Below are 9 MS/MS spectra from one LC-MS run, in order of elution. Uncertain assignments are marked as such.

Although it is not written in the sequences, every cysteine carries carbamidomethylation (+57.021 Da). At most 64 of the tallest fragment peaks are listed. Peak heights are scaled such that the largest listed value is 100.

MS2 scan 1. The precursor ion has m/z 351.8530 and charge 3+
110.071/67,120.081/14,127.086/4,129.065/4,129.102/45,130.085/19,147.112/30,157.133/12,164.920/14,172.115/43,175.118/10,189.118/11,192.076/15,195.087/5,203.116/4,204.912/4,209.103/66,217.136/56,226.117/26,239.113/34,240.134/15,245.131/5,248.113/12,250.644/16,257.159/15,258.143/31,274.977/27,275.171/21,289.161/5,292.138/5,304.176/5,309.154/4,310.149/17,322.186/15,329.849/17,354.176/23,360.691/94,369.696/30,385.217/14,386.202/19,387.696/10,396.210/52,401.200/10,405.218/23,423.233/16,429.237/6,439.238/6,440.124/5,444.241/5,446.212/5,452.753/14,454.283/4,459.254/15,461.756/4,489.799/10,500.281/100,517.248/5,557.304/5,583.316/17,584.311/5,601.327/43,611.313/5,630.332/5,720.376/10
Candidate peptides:
1. MLAHTPQQK | very strong, 99%
Elemental formula: C45H76N14O13S
Species: Homo sapiens
Measured neutral mass: 1052.537 Da
Marked peaks:
- 147.112: y1
- 275.171: y2
- 500.281: y4
- 250.644: y4++
- 601.327: y5
- 369.696: y6++
- 405.218: y7++
- 461.756: y8++
- 245.131: b2
- 129.102: y1-H2O
- 130.085: y1-NH3
- 257.159: y2-H2O
- 258.143: y2-NH3
- 385.217: y3-H2O
- 386.202: y3-NH3
- 583.316: y5-H2O
- 720.376: y6-H2O
- 360.691: y6-H2O++
- 396.210: y7-H2O++
- 452.753: y8-H2O++
- 217.136: a2
- 209.103: AH internal
- 226.117: PQ internal
- 239.113: HT internal
- 292.138: AHT-H2O internal
- 310.149: AHT internal
- 322.186: LAH internal
- 354.176: PQQ internal
- 423.233: LAHT internal
- 110.071: imm. H

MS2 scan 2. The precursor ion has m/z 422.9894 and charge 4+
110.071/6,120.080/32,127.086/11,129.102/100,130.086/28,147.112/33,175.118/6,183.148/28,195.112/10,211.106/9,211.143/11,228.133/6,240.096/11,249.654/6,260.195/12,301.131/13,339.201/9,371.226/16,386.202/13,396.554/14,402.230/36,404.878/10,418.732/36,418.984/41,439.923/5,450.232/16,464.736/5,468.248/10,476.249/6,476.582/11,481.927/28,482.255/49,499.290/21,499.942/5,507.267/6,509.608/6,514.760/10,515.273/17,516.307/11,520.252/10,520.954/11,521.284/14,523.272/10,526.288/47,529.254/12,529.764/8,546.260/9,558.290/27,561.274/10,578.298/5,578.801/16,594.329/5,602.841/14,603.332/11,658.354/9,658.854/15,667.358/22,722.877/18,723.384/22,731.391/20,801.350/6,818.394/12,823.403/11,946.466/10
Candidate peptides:
1. KVQEFREQKQQLK | very strong, 99%
Elemental formula: C74H125N23O22
Species: Homo sapiens
Measured neutral mass: 1687.928 Da
Marked peaks:
- 147.112: y1
- 260.195: y2
- 516.307: y4
- 602.841: y9++
- 402.230: y9+++
- 667.358: y10++
- 731.391: y11++
- 520.954: y12+++
- 523.272: b8++
- 129.102: y1-H2O
- 130.086: y1-NH3
- 371.226: y3-NH3
- 499.290: y4-NH3
- 594.329: y9-NH3++
- 658.354: y10-H2O++
- 658.854: y10-NH3++
- 722.877: y11-NH3++
- 211.143: b2-NH3
- 339.201: b3-NH3
- 468.248: b4-NH3
- 514.760: b8-NH3++
- 578.801: b9-NH3++
- 418.732: precursor-NH3++++
- 228.133: VQ internal
- 386.202: EQK internal
- 561.274: QEFR internal
- 120.080: imm. F
- 418.984: precursor-NH3++++ isotope
- 521.284: y12+++ isotope
- 723.384: y11-NH3++ isotope

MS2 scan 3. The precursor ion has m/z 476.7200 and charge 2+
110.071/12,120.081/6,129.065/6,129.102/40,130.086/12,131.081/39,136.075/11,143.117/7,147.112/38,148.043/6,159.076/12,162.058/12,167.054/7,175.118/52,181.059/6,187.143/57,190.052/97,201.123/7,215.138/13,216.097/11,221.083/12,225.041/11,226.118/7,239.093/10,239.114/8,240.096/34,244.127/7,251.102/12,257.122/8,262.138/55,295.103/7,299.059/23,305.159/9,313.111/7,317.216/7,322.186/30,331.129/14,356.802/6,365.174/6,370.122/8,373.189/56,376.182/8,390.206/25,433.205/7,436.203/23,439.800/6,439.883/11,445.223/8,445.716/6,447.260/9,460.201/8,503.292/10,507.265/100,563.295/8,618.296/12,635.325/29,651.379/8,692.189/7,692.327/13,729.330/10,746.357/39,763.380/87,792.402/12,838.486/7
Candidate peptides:
1. (+42.01)-M(+15.99)QQGQFR | strong, 90%
Elemental formula: C39H61N13O13S
Species: Homo sapiens
Measured neutral mass: 951.425 Da
Marked peaks:
- 175.118: y1
- 322.186: y2
- 507.265: y4
- 635.325: y5
- 763.380: y6
- 190.052: b1
- 305.159: y2-NH3
- 618.296: y5-NH3
- 746.357: y6-NH3
- 162.058: a1
- 120.081: imm. F

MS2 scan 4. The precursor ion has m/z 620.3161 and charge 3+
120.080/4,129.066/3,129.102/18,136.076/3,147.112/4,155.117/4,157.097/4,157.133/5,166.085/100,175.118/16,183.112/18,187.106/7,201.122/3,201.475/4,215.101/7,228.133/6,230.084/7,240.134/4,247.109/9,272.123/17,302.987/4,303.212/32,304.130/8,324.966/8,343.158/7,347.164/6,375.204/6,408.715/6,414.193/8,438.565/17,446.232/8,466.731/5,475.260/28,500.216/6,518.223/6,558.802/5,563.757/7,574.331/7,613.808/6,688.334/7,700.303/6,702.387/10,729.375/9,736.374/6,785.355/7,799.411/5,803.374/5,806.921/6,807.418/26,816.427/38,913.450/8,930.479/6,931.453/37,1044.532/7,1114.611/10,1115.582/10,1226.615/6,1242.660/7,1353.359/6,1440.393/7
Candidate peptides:
1. VM(+15.99)GVDVQALNNQVGDRK | very strong, 99%
Elemental formula: C76H131N25O27S
Species: Homo sapiens
Measured neutral mass: 1857.926 Da
Marked peaks:
- 147.112: y1
- 303.212: y2
- 475.260: y4
- 574.331: y5
- 702.387: y6
- 816.427: y7
- 408.715: y7++
- 930.479: y8
- 1114.611: y10
- 1242.660: y11
- 806.921: y15++
- 247.109: b2
- 304.130: b3
- 518.223: b5
- 129.102: y1-H2O
- 799.411: y7-NH3
- 913.450: y8-NH3
- 183.112: b2-CH4SO
- 240.134: b3-CH4SO
- 500.216: b5-H2O
- 272.123: GVD internal
- 343.158: DVQ internal
- 414.193: DVQA internal

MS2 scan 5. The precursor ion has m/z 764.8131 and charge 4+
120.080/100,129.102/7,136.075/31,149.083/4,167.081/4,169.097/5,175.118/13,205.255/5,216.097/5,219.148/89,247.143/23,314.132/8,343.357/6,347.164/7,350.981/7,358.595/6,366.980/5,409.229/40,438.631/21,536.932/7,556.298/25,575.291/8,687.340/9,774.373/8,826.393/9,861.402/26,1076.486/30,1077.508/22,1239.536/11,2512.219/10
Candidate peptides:
1. FVEGVDSDYHDENM(+15.99)YYSQSSMFPHR | strong, 90%
Elemental formula: C133H182N34O46S2
Species: Homo sapiens
Measured neutral mass: 3055.223 Da
Marked peaks:
- 175.118: y1
- 409.229: y3
- 556.298: y4
- 687.340: y5
- 774.373: y6
- 861.402: y7
- 1076.486: y9
- 1239.536: y10
- 247.143: b2
- 219.148: a2
- 216.097: SQ internal
- 120.080: imm. F
- 136.075: imm. Y

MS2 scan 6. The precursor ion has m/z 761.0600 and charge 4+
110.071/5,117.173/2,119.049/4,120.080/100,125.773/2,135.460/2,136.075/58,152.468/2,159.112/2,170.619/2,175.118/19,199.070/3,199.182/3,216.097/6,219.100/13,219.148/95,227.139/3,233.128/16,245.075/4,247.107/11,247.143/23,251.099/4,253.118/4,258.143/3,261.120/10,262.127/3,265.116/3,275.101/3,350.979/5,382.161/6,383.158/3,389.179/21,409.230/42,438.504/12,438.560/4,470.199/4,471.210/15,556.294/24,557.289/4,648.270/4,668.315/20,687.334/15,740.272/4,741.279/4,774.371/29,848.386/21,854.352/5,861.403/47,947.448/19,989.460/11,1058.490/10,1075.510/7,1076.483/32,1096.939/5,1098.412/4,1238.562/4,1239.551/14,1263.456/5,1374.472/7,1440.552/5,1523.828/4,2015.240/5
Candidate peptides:
1. FVEGVDSDYHDEN(+0.98)MYYSQSSMFPHR | strong, 90%
Elemental formula: C133H181N33O46S2
Species: Homo sapiens
Measured neutral mass: 3040.211 Da
Marked peaks:
- 175.118: y1
- 409.230: y3
- 556.294: y4
- 687.334: y5
- 774.371: y6
- 861.403: y7
- 989.460: y8
- 1076.483: y9
- 1239.551: y10
- 1096.939: y17++
- 247.143: b2
- 1058.490: y9-H2O
- 219.148: a2
- 216.097: SQ internal
- 245.075: DE internal
- 251.099: YS internal
- 110.071: imm. H
- 120.080: imm. F
- 136.075: imm. Y

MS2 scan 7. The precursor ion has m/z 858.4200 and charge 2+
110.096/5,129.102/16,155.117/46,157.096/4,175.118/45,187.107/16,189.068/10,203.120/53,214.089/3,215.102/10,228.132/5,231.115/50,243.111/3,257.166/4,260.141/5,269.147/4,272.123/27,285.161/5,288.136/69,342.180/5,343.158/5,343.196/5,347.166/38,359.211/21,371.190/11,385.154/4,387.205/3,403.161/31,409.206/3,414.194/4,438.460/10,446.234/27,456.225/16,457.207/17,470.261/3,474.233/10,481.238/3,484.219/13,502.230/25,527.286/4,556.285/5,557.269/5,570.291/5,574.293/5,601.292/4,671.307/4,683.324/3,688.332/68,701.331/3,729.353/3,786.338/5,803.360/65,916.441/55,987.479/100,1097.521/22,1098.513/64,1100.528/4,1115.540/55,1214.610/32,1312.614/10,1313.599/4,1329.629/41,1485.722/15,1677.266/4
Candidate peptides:
1. VMGVDVQALN(+0.98)NQVGDR | very strong, 99%
Elemental formula: C70H118N22O26S
Species: Homo sapiens
Measured neutral mass: 1714.825 Da
Marked peaks:
- 175.118: y1
- 347.166: y3
- 446.234: y4
- 574.293: y5
- 688.332: y6
- 803.360: y7
- 916.441: y8
- 987.479: y9
- 1115.540: y10
- 1214.610: y11
- 1329.629: y12
- 1485.722: y14
- 231.115: b2
- 288.136: b3
- 387.205: b4
- 502.230: b5
- 601.292: b6
- 729.353: b7
- 556.285: y5-H2O
- 557.269: y5-NH3
- 671.307: y6-NH3
- 786.338: y7-NH3
- 1097.521: y10-H2O
- 1098.513: y10-NH3
- 1312.614: y12-NH3
- 484.219: b5-H2O
- 203.120: a2
- 260.141: a3
- 359.211: a4
- 474.233: a5
- 129.102: GV-CO internal
- 157.096: GV internal
- 187.107: VD-CO internal
- 189.068: MG internal
- 215.102: VD internal
- 228.132: VQ internal
- 272.123: GVD internal
- 343.158: DVQ internal
- 371.190: GVDV internal
- 403.161: MGVD internal
- 414.194: DVQA internal

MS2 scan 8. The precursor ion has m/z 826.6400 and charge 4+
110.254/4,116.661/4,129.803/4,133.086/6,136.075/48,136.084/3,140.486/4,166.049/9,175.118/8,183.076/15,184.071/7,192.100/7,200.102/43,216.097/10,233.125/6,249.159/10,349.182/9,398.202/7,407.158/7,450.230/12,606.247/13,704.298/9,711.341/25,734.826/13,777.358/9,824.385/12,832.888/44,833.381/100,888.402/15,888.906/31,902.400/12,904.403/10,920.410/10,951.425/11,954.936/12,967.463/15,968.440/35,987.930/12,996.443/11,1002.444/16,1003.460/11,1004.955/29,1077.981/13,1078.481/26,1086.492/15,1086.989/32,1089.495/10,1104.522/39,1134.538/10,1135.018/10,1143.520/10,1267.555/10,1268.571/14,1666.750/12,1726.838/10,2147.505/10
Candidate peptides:
1. AQQDYLNSVIYTN(+0.98)QPTAQYHQQFNTSSR | weak, 45%
2. AQQDYLNSVIYTNQ(+0.98)PTAQYHQQFNTSSR | very weak, 35%
3. AQQDYLNSVIYTNQPTAQYHQQFNTSSR with an M+1 precursor | very weak, 10%
4. another sequence or form | very weak, 10%
Species: Homo sapiens
Measured neutral mass: 3302.531 Da
Marked peaks under the best match:
- 175.118: y1
- 349.182: y3
- 450.230: y4
- 711.341: y6
- 967.463: y8
- 1104.522: y9
- 832.888: y14++
- 1004.955: y17++
- 1086.492: y18++
- 824.385: y21+++
- 200.102: b2
- 606.247: b5
- 833.381: b7
- 920.410: b8
- 888.402: y15-NH3++
- 996.443: y17-NH3++
- 1077.981: y18-NH3++
- 1134.538: y19-NH3++
- 183.076: b2-NH3
- 902.400: b8-H2O
- 1002.444: b9-NH3
- 216.097: NT internal
- 398.202: QPTA internal
- 407.158: QDY internal
- 136.075: imm. Y
- 888.906: y15-NH3++ isotope
- 1078.481: y18-NH3++ isotope
- 1086.989: y18++ isotope

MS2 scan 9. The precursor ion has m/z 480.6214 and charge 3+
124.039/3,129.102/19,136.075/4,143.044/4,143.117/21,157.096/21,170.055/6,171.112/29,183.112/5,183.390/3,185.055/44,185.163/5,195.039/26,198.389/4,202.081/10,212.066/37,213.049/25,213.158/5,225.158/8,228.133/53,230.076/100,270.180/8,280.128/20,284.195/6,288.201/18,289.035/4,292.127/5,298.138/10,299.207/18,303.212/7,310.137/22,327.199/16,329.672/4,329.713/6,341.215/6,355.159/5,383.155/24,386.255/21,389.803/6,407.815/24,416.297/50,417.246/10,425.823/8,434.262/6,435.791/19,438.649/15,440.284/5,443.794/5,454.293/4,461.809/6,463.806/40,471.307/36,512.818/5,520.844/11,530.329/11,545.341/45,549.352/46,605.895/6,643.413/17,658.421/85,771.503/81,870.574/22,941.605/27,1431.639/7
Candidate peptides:
1. DNIGVAVLLELRK | very strong, 99%
Elemental formula: C64H114N18O19
Species: Homo sapiens
Measured neutral mass: 1438.842 Da
Marked peaks:
- 303.212: y2
- 416.297: y3
- 545.341: y4
- 658.421: y5
- 329.713: y5++
- 771.503: y6
- 386.255: y6++
- 870.574: y7
- 435.791: y7++
- 941.605: y8
- 471.307: y8++
- 520.844: y9++
- 549.352: y10++
- 605.895: y11++
- 230.076: b2
- 129.102: y1-H2O
- 212.066: b2-H2O
- 213.049: b2-NH3
- 383.155: b4-NH3
- 202.081: a2
- 143.117: IG-CO internal
- 157.096: GV internal
- 171.112: IG internal
- 185.163: VL-CO internal
- 213.158: VL internal
- 228.133: NI internal
- 270.180: IGV internal
- 284.195: AVL internal
- 327.199: GVAV internal
- 341.215: IGVA internal

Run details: Organism: Homo sapiens. enzyme=trypsin. Fragmentation used: HCD.